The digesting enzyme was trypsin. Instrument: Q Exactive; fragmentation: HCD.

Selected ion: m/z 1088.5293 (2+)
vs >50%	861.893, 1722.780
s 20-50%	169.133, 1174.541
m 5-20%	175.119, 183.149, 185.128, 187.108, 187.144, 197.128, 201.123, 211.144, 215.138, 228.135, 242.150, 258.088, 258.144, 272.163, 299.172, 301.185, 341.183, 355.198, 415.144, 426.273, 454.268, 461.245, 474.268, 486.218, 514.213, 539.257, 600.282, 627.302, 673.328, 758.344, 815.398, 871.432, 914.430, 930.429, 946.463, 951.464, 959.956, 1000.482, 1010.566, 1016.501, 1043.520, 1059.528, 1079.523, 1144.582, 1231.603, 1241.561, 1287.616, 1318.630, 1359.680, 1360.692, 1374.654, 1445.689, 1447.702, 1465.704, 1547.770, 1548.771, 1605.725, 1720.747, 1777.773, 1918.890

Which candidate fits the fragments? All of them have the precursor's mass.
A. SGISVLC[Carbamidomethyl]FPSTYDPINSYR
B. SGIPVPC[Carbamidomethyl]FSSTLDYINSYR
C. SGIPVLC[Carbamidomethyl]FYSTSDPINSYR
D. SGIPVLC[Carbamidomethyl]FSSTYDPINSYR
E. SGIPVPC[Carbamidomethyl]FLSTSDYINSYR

Answer: B, SGIPVPC[Carbamidomethyl]FSSTLDYINSYR. For the b and y ions, the match counts are 6 for A, 17 for B, 11 for C, 10 for D and 14 for E.

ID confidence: 90%
Marked peaks:
m/z 175.119: y1
m/z 539.257: y4
m/z 815.398: y6
m/z 930.429: y7
m/z 1043.520: y8
m/z 1144.582: y9
m/z 1231.603: y10
m/z 1318.630: y11
m/z 1465.704: y12
m/z 1722.780: y14
m/z 861.893: y14(2+)
m/z 1918.890: y16
m/z 959.956: y16(2+)
m/z 1016.501: y17(2+)
m/z 258.144: b3
m/z 355.198: b4
m/z 454.268: b5
m/z 1447.702: y12-H2O
m/z 426.273: a5
m/z 1079.523: p-H2O(2+)
m/z 169.133: int. PV-CO
m/z 183.149: int. IP-CO
m/z 187.144: int. TL-CO
m/z 197.128: int. PV
m/z 211.144: int. IP
m/z 215.138: int. TL
m/z 228.135: int. IN